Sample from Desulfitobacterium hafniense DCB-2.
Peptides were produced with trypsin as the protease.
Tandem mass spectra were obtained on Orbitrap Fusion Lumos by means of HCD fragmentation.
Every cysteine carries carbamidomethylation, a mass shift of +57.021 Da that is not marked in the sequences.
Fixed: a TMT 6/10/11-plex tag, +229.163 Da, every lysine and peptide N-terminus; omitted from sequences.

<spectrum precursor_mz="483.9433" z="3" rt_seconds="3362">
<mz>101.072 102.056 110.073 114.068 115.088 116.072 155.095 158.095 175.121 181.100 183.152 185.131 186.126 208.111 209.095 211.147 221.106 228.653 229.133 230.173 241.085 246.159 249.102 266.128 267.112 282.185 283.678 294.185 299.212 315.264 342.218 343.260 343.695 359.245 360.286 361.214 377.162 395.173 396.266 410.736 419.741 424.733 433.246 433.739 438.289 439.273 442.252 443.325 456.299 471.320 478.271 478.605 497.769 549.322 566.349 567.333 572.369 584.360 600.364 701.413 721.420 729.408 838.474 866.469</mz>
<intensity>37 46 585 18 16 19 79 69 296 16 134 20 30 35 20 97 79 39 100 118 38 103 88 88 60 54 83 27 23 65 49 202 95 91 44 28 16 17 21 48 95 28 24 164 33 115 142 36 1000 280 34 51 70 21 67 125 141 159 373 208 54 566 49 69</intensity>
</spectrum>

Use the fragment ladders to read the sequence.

The precursor, m/z 483.9433 with charge state 3+, has neutral mass 1448.808 Da.

The y series goes from the C-terminus, and its starting value is water plus a proton (19.018):
y1 175.121: +156.103 = R
y2 246.159: +71.038 = A
y3 359.245: +113.086 = L/I
y4 456.299: +97.054 = P
y5 584.360: +128.061 = Q
y6 721.420: +137.060 = H
From the final y ion to the whole peptide (MH+): 728.40 = residues not identified by this step

Here is the b series, read from the N-terminus and starting from a proton (1.007):
b1 343.260: +342.253 = L/I with the terminal +229.16
b2 471.320: +128.060 = Q
b3 600.364: +129.044 = E
b4 729.408: +129.044 = E
b5 866.469: +137.061 = H

LQEEHQPLAR is the matched peptide, and its calculated mass is 1448.794 Da. Note that the steps do not separate L from I.

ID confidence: confident
Assignments: 101.072 (Imm-Q) | 102.056 (Imm-E) | 110.073 (Imm-H) | 158.095 (y_1-NH3+) | 175.121 (y_1+) | 183.152 (internal-PL-CO) | 185.131 (internal-LA) | 211.147 (internal-PL) | 228.653 (y_4++) | 229.133 (y_2-NH3+) | 230.173 (intact tag) | 246.159 (y_2+) | 249.102 (internal-EH-H2O) | 266.128 (internal-HQ) | 267.112 (internal-EH) | 282.185 (internal-PLA) | 315.264 (a_1+) | 342.218 (y_3-NH3+) | 343.260 (b_1+) | 359.245 (y_3+) | 361.214 (y_6++) | 377.162 (internal-EHQ-H2O) | 395.173 (internal-EHQ) | 424.733 (b_5-H2O++) | 433.739 (b_5++) | 438.289 (y_4-H2O+) | 439.273 (y_4-NH3+) | 443.325 (a_2+) | 456.299 (y_4+) | 471.320 (b_2+) | 478.271 (precursor-NH3+++) | 478.605 (precursor-NH3+++ M+1) | 497.769 (b_6++) | 567.333 (y_5-NH3+) | 572.369 (a_3+) | 584.360 (y_5+) | 600.364 (b_3+) | 701.413 (a_4+) | 721.420 (y_6+) | 729.408 (b_4+) | 838.474 (a_5+) | 866.469 (b_5+)